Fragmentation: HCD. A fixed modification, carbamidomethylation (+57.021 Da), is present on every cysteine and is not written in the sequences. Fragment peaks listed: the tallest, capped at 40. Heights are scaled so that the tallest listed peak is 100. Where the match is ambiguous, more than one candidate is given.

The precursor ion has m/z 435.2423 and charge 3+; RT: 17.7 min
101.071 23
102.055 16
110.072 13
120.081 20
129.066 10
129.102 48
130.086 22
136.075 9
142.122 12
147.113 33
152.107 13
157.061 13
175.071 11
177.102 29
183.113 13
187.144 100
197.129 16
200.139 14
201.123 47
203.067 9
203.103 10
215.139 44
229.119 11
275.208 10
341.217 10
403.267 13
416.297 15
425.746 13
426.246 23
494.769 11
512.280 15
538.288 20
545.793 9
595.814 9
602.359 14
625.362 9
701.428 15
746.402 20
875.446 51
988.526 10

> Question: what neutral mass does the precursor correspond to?
Computed: 1302.705 Da. Method: (m/z − 1.00728) × 3.

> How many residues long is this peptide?
It contains 11 residues.

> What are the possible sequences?
#1 LTTIEDLDQKK (confident)

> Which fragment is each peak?
imm. Q (101.071); imm. E (102.055); y1-H2O (129.102); y1-NH3 (130.086); y1 (147.113); a2 (187.144); b2-H2O (197.129); int(DL-CO) (201.123); int(TT) (203.103); b2 (215.139); int(DL) (229.119); y2 (275.208); y3 (403.267); y8^2 (494.769); y10^2 (595.814); y6 (746.402); y7 (875.446); y8 (988.526)

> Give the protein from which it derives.
Structural maintenance of chromosomes protein 2 (SMC2, O95347), residues 1016 to 1026.

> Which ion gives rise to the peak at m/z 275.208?
The peak at m/z 275.208 is assigned to y2, which represents the last 2 residues (KK), charge 1+.